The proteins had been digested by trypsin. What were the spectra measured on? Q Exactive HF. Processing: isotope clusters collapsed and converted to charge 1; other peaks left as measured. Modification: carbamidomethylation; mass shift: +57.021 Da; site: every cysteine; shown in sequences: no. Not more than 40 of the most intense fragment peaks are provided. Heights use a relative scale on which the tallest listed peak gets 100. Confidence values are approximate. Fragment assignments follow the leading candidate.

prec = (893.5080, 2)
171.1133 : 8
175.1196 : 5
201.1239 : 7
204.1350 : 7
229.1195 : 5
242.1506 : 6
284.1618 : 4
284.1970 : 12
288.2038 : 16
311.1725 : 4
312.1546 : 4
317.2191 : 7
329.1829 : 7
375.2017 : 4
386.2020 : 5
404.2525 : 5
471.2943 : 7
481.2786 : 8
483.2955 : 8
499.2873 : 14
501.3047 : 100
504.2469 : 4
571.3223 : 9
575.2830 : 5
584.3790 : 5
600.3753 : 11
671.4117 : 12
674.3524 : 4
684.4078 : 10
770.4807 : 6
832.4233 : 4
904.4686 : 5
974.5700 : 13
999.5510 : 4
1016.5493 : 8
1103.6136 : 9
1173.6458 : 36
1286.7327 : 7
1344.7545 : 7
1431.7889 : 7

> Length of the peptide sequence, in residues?
The peptide is 19 residues long.

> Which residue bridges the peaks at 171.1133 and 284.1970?
The gap comes to 113.0837. The residue that fits is leucine or isoleucine (L/I), residue mass 113.0841.

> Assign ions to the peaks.
204.1350 (y2 +GK); 317.2191 (y3 +L); 404.2525 (y4 +S); 501.3047 (y5 +P); 600.3753 (y6 +V); 671.4117 (y7 +A); 770.4807 (y8 +V); 974.5700 (y10 +GF); 1103.6136 (y11 +E); 1344.7545 (y14 +GIA); 1431.7889 (y15 +S); 171.1133 (b2 +IG); 284.1970 (b3 +L); 499.2873 (b6 +ASG); 1016.5493 (b11); 483.2955 (y5-H2O); 481.2786 (b6-H2O); 471.2943 (a6); 201.1239 (int(SL)); 242.1506 (int(GLA)); 284.1618 (int(VPS)); 329.1829 (int(GLAS)); 375.2017 (int(GFVA))

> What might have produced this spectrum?
IGLASGIAEGFVAVPSLGK
Conf.: high

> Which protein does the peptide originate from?
Lysine--tRNA ligase (lysX1, A0ABY3YUJ0), residues 550 to 568.